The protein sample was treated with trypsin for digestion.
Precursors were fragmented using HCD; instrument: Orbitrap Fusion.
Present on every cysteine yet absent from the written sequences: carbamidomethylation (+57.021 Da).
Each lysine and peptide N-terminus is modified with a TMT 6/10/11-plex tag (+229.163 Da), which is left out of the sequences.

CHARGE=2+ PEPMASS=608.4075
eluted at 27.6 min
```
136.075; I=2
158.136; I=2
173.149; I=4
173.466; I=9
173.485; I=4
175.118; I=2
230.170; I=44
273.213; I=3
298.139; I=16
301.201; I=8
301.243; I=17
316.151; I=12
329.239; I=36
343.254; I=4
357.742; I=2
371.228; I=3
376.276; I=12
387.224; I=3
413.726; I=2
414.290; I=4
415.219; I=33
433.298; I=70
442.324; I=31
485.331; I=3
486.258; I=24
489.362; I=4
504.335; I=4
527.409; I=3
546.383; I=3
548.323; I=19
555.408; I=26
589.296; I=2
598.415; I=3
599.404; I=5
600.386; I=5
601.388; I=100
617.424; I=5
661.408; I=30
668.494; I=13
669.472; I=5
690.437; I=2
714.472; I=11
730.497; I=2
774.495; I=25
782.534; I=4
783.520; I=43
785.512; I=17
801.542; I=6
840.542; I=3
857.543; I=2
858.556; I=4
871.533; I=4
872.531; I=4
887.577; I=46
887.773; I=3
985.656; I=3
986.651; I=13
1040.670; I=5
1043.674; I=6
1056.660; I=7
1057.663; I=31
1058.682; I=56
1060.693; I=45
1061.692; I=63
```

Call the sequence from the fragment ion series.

Precursor m/z = 608.4075, charge = 2+, neutral mass = 1214.800 Da.

Reading the y ions from the C-terminus, with water plus a proton (19.018) as the start:
y1 376.276: +357.258 = K(+229.16)
y2 433.298: +57.022 = G
y3 548.323: +115.025 = D
y4 661.408: +113.085 = L/I
y5 774.495: +113.087 = L/I
y6 887.577: +113.082 = L/I
Intact peptide (MH+) less the final y ion: 328.23 = V with the terminal +229.16

b ladder (N-terminus first), start = proton (1.007):
b1 329.239: +328.232 = V with the terminal +229.16
b2 442.324: +113.085 = L/I
b3 555.408: +113.084 = L/I
b4 668.494: +113.086 = L/I
b5 783.520: +115.026 = D
b6 840.542: +57.022 = G
What remains between the final b ion and the whole peptide (MH+, less water)? 357.26 = K(+229.16)

Matched to VLLLDGK, 1214.800 Da calc. Telling L from I takes more than these masses.

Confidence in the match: 99%
Fragment annotation: {"376.276": "y1 +K", "433.298": "y2 +G", "548.323": "y3 +D", "661.408": "y4 +L", "774.495": "y5 +L", "887.577": "y6 +L", "329.239": "b1 +V", "442.324": "b2 +L", "555.408": "b3 +L", "668.494": "b4 +L", "783.520": "b5 +D", "840.542": "b6 +G", "301.243": "a1", "527.409": "a3", "599.404": "prec-H2O++", "230.170": "cleaved tag"}
Another precursor seems to contribute: AIALALGK, charge 2, m/z 607.92; its peaks: b2 414.290, b3 485.331, y3 546.383, b4 598.415, b6 782.534, y6 801.542